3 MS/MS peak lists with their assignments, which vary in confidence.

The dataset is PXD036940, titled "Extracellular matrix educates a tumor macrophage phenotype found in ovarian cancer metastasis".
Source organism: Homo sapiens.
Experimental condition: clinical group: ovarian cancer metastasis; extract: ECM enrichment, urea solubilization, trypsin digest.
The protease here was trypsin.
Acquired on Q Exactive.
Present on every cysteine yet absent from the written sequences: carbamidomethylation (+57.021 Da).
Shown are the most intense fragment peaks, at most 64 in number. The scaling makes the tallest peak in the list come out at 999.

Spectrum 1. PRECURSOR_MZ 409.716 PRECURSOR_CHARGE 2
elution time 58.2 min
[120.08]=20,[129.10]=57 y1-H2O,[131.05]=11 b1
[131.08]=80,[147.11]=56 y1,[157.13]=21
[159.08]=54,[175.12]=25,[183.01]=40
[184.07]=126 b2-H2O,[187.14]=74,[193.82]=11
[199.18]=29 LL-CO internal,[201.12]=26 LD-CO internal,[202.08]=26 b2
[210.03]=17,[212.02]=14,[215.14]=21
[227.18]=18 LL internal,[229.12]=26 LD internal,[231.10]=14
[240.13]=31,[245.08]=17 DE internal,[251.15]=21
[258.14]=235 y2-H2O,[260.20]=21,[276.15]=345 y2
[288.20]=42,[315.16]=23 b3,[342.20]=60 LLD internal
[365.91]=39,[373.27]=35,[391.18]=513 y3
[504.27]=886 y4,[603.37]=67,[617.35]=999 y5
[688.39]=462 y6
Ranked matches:
  (+43.01)-SALLDEK	0.85
Share of listed intensity explained: 86%
Precursor neutral mass: 817.417 Da
Order not shown by the fragments: none

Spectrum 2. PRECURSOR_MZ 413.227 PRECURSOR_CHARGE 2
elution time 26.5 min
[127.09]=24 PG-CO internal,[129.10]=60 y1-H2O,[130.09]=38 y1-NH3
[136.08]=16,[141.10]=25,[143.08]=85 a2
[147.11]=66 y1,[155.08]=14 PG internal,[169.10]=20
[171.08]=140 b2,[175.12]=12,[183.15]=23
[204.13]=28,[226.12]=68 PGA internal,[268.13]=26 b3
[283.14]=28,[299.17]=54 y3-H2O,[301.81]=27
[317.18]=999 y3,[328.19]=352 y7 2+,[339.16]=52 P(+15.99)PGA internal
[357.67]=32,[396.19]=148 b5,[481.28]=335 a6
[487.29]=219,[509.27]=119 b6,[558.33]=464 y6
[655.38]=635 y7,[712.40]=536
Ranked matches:
  GP(+15.99)PGAIGP(+15.99)K	0.65
Precursor neutral mass: 824.439 Da

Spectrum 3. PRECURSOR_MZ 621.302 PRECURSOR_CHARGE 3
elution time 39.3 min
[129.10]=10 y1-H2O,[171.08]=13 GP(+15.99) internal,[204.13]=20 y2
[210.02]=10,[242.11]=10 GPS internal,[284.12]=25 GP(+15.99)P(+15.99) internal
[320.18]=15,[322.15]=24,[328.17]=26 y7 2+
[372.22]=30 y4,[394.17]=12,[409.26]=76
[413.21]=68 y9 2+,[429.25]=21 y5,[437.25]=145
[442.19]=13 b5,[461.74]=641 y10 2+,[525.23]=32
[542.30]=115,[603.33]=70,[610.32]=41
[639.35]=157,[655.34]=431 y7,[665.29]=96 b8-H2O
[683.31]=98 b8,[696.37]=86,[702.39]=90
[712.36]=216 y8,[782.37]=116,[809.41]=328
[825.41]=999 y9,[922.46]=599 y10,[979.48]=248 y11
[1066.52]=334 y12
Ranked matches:
  TGP(+15.99)P(+15.99)GPSGISGPP(+15.99)GP(+15.99)P(+15.99)GPAGK	0.55
  TGPP(+15.99)GP(+15.99)SGISGPP(+15.99)GP(+15.99)P(+15.99)GPAGK	0.05
  TGP(+15.99)P(+15.99)GPSGISGP(+15.99)P(+15.99)GPP(+15.99)GPAGK	0.05
Precursor neutral mass: 1860.884 Da